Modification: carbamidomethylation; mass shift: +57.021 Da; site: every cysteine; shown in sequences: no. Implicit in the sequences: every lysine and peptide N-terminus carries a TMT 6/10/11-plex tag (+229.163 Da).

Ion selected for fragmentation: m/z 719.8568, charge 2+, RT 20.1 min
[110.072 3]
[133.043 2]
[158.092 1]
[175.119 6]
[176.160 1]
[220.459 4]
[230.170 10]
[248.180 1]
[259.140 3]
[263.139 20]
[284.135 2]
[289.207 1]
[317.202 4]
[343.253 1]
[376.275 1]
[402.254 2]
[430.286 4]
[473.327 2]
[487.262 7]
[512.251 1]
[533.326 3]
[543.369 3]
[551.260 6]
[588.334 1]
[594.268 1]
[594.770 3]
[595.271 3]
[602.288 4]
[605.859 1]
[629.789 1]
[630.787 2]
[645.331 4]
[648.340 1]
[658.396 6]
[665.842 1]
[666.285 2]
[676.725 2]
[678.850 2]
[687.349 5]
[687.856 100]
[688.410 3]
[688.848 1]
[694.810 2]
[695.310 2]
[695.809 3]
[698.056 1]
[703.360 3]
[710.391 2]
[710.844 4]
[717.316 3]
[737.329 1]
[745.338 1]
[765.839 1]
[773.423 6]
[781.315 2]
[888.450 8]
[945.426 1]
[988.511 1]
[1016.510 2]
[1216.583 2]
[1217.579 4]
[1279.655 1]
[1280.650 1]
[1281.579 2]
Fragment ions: y1 +R 175.119; y4 +QM(ox)T 551.260; y5 +D 666.285; y6 +D 781.315; b1 +S 317.202; b2 +L 430.286; b3 +I 543.369; b4 +D 658.396; b5 +D 773.423; b6 +D 888.450; b7 +Q 1016.510; y1-NH3 158.092; y2-NH3 259.140; y4-CH4SO 487.262; y5-CH4SO 602.288; y6-CH4SO 717.316; y8-CH4SO 945.426; a1 289.207; a7 988.511; p-CH4SO^2 687.856; p-H2O^2 710.844; whole tag 230.170
Putative IDs:
#1 SLIDDDQM(ox)TR, 0.99
Modifications: oxidation on M8
Share of listed intensity explained: 64%
Bond coverage: 8 of 9
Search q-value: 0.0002
Observed mass: 1437.699 Da

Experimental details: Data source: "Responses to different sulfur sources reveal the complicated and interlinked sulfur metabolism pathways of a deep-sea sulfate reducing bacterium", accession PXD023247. The sample under study is from Oceanidesulfovibrio marinus. The sample: run type: fraction series; strain: CS1; material: cells. The proteins had been digested by trypsin. Acquisition: HCD on Q Exactive Plus.